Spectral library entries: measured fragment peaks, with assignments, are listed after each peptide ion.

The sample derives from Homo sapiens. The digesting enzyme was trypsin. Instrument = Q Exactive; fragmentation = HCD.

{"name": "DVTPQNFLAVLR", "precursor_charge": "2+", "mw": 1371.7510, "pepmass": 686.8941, "ions": [[101.072, 818, "immonium Q"], [102.056, 632], [104.054, 324], [110.073, 980], [113.061, 401], [115.088, 309], [120.082, 3345, "immonium F"], [129.106, 333], [131.072, 2039], [136.077, 1801], [141.103, 467], [147.077, 589], [147.103, 10000], [149.083, 1846], [155.082, 424], [159.090, 734], [159.118, 1975], [166.808, 282], [169.101, 304], [173.130, 1699], [175.120, 1053, "y1"], [183.113, 283], [183.149, 312], [185.123, 599], [185.167, 332], [187.111, 2451, "a2"], [187.145, 471], [198.126, 430], [199.182, 500], [201.126, 1072], [203.130, 2206], [205.110, 385], [211.146, 293], [213.161, 297], [215.104, 1779, "b2"], [217.090, 335], [221.092, 398], [221.142, 1107], [223.119, 576], [226.125, 1315], [227.177, 441], [233.167, 542], [244.105, 392], [262.142, 330], [276.171, 1249], [277.167, 609], [285.134, 391], [288.209, 410, "y2"], [299.066, 301], [300.978, 639], [316.154, 710, "b3"], [330.167, 484], [340.166, 473, "int PQN"], [355.070, 463], [357.075, 526], [359.031, 857], [361.029, 1046], [369.206, 303], [372.196, 1088], [372.703, 309], [373.160, 283], [391.189, 288], [398.219, 294], [399.200, 454], [429.096, 347], [430.090, 332], [431.090, 878], [440.233, 408], [445.242, 311], [458.318, 580, "y4"], [512.276, 410], [518.296, 380], [520.244, 481], [520.802, 971, "y9-NH3²⁺"], [524.788, 294], [529.317, 2998, "y9²⁺"], [571.393, 768, "y5"], [579.841, 712, "y10²⁺"], [631.396, 392], [646.327, 756], [658.364, 393], [659.350, 342], [678.825, 398], [680.271, 1010], [718.458, 545, "y6"], [735.878, 321], [743.395, 1603], [827.344, 1785], [828.358, 424], [832.522, 1611, "y7"], [833.510, 511], [847.367, 401], [849.391, 366], [960.598, 638], [963.474, 520], [971.477, 384], [975.523, 431], [1057.626, 3413, "y9"], [1158.647, 439], [1203.587, 632]]}
Reliability: 0.99

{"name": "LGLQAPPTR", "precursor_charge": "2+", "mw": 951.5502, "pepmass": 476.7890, "ions": [[70.066, 3428, "immonium P"], [72.082, 4187], [74.061, 466, "immonium T"], [84.046, 920, "immonium Q-NH3"], [84.082, 1543], [86.097, 10000, "immonium L/I"], [87.057, 344], [88.040, 830], [101.072, 2003, "immonium Q"], [102.056, 852], [104.054, 890], [110.073, 1512], [119.082, 228], [120.082, 3191], [126.057, 223], [127.088, 264], [129.103, 2152], [130.088, 804], [131.083, 239], [131.119, 249], [132.082, 356], [136.077, 1650], [141.104, 421], [143.119, 837, "a2"], [147.115, 1531], [155.084, 301], [157.099, 406], [158.095, 222, "y1-NH3"], [169.136, 485], [171.115, 1068, "b2"], [173.095, 267], [173.131, 491], [175.089, 404], [175.121, 1533, "y1"], [177.105, 223], [181.063, 247], [183.080, 223], [183.115, 583], [185.095, 490], [185.168, 386], [186.127, 543], [187.110, 473], [197.131, 344], [200.106, 322], [201.126, 1495], [209.102, 231], [213.163, 229], [216.112, 313], [217.087, 637], [226.122, 258], [229.122, 408], [235.111, 5830], [235.644, 365, "y4²⁺"], [242.154, 653], [244.112, 332], [263.106, 1188], [278.156, 374], [288.206, 429], [299.177, 529, "int GLQ"], [301.228, 227], [326.185, 605, "y6-H2O²⁺"], [329.198, 244], [334.201, 373], [335.188, 342, "y6²⁺"], [355.715, 370], [369.179, 225], [370.217, 335], [373.220, 306, "y3"], [375.244, 558], [383.233, 452], [427.742, 316], [428.263, 573], [436.229, 356], [449.231, 303], [453.251, 246, "y4-NH3"], [459.264, 234], [460.273, 244], [470.278, 2964, "y4"], [490.272, 544], [497.766, 441], [541.316, 2229, "y5"], [557.309, 392], [577.280, 643], [583.303, 358], [619.310, 877], [632.344, 219], [652.347, 340, "y6-NH3"], [655.425, 793], [667.388, 327], [669.378, 1381, "y6"], [690.354, 2026], [691.346, 529], [692.316, 1525], [709.394, 357], [710.377, 242], [738.386, 245], [769.466, 264], [839.489, 661, "y8"], [840.470, 224], [873.480, 253]]}
Reliability: 0.99

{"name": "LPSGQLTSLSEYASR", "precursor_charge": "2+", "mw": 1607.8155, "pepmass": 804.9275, "ions": [[120.082, 2387], [129.068, 1212], [129.103, 2581], [130.050, 3168], [136.077, 2977, "immonium Y"], [143.120, 1973], [147.078, 8360], [147.115, 2118], [157.098, 2941], [158.098, 1273], [171.114, 3279], [175.121, 8335, "y1"], [183.152, 2655, "a2"], [185.095, 1510], [187.148, 1163], [201.089, 2298], [201.128, 1298], [201.341, 1932], [209.143, 1233], [211.147, 2403, "b2"], [216.101, 2073], [218.117, 2428], [228.138, 1522], [237.136, 2037], [242.157, 3238], [262.149, 1494, "y2"], [272.128, 1807], [274.123, 4096], [275.138, 1852], [288.206, 3748], [289.138, 1741], [297.161, 1654], [298.171, 1760, "b3"], [315.172, 1312, "y3-H2O"], [322.147, 1313], [370.176, 3783, "int PSGQ"], [371.196, 5094], [372.219, 1771], [387.209, 6796], [402.223, 3461], [406.219, 1621], [438.212, 2154], [473.279, 1225], [483.264, 4115, "b5"], [496.259, 1890, "y4"], [500.300, 3043], [515.307, 1336], [527.289, 1428], [539.256, 1207], [568.346, 1502], [596.346, 1384, "b6"], [625.305, 1230, "y5"], [683.336, 1726], [696.359, 1256], [711.366, 1268], [712.332, 3971, "y6"], [713.348, 1655], [735.416, 1987], [739.378, 1909, "y14-H2O²⁺"], [748.389, 8104, "y14²⁺"], [748.881, 6042], [775.429, 1865], [777.428, 2589], [785.068, 1578], [787.426, 2243], [788.414, 2955], [795.911, 2405, "p-H2O²⁺"], [796.407, 3198, "p-NH3²⁺"], [798.355, 1855], [825.409, 1672, "y7"], [831.469, 1232], [876.484, 1225], [912.452, 5360, "y8"], [913.467, 2297], [931.535, 1397], [984.448, 4825], [985.439, 2272], [1013.500, 10000, "y9"], [1020.574, 2159], [1021.539, 1708], [1059.037, 2653], [1083.517, 1668], [1091.016, 1724], [1108.571, 1619, "y10-H2O"], [1126.588, 4440, "y10"], [1135.571, 1342], [1136.562, 2462], [1140.528, 6783], [1141.487, 3094], [1222.641, 3160], [1223.606, 4784], [1239.605, 2231], [1254.644, 1294, "y11"], [1294.629, 1848, "y12-NH3"], [1295.657, 1515], [1311.693, 2478, "y12"], [1312.667, 1651], [1381.677, 1349, "y13-NH3"], [1398.714, 4759, "y13"], [1399.696, 3385]]}
Reliability: 0.99

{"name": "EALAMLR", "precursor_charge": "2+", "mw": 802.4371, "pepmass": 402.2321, "ions": [[64.255, 162], [69.071, 181], [70.066, 3787], [72.082, 746], [84.046, 470, "immonium E-H2O"], [84.082, 817], [86.097, 10000, "immonium L/I"], [86.107, 215], [87.056, 581], [88.040, 353], [89.613, 187], [90.631, 154], [100.473, 183], [102.057, 551, "a1"], [110.073, 515], [119.051, 222], [120.083, 956], [129.104, 1285], [130.088, 463], [136.077, 6133], [140.147, 154], [147.045, 360], [147.115, 1224], [155.083, 613], [157.136, 463], [173.095, 1158, "a2"], [173.126, 260], [175.090, 232], [175.121, 1510, "y1"], [181.099, 2477], [183.079, 500, "b2-H2O"], [185.131, 413], [187.147, 189], [199.111, 315], [200.143, 236], [201.090, 391, "b2"], [201.126, 1932], [207.116, 178], [209.095, 2141], [217.137, 365], [218.147, 193], [229.118, 697], [233.095, 421], [234.146, 205], [235.104, 164], [248.165, 302], [251.106, 569], [251.156, 229], [261.122, 192], [263.180, 225], [268.170, 345], [271.182, 209, "y2-NH3"], [276.173, 196], [279.101, 335], [288.209, 853, "y2"], [289.663, 1081], [294.185, 1381], [296.168, 880], [300.936, 300], [334.195, 457], [338.189, 504], [339.199, 181], [344.149, 400], [345.154, 413], [367.197, 428], [374.210, 153], [409.215, 318], [411.222, 298], [419.248, 2008, "y3"], [428.294, 285], [433.262, 182], [447.278, 252], [476.275, 299], [481.261, 897], [490.286, 2893, "y4"], [491.276, 522], [520.320, 503], [523.302, 455], [524.303, 562], [525.327, 254], [533.262, 369], [575.338, 864], [576.332, 284], [578.319, 3428], [603.371, 1180, "y5"], [637.325, 249], [638.335, 753], [639.332, 1257], [674.402, 184], [689.390, 191], [690.369, 331]]}
Reliability: 0.99